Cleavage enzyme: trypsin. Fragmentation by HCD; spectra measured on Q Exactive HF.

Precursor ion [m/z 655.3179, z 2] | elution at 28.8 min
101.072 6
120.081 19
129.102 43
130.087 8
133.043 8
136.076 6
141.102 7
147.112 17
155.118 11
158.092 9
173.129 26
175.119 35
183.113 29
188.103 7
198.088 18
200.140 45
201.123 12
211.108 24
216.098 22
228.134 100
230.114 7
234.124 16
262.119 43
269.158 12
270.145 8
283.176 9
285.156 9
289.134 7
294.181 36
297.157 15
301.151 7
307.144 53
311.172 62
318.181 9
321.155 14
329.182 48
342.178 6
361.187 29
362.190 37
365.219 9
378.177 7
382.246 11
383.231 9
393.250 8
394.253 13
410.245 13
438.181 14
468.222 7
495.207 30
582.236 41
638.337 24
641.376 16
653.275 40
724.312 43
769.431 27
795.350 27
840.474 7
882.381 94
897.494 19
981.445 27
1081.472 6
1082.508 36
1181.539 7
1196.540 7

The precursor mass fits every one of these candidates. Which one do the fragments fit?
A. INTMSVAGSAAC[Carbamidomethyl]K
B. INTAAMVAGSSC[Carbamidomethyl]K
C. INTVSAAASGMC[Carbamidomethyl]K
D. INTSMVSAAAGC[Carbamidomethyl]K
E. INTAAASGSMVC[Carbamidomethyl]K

Option C: INTVSAAASGMC[Carbamidomethyl]K.

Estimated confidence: 99%
Assigned peaks:
* 129.102 = y(1)-H2O
* 130.087 = y(1)-NH3
* 133.043 = Imm-C(cam)
* 147.112 = y(1)
* 173.129 = int TV-CO
* 183.113 = int TV-H2O
* 188.103 = int NT-CO
* 198.088 = int NT-H2O
* 200.140 = a(2)
* 201.123 = int TV
* 211.108 = b(2)-NH3
* 216.098 = int NT
* 228.134 = b(2)
* 230.114 = int SAA
* 289.134 = y(2)-H2O
* 301.151 = int SAAA
* 307.144 = y(2)
* 311.172 = b(3)-H2O
* 329.182 = b(3)
* 410.245 = b(4)-H2O
* 438.181 = y(3)
* 495.207 = y(4)
* 582.236 = y(5)
* 653.275 = y(6)
* 724.312 = y(7)
* 795.350 = y(8)
* 882.381 = y(9)
* 981.445 = y(10)
* 1196.540 = y(12)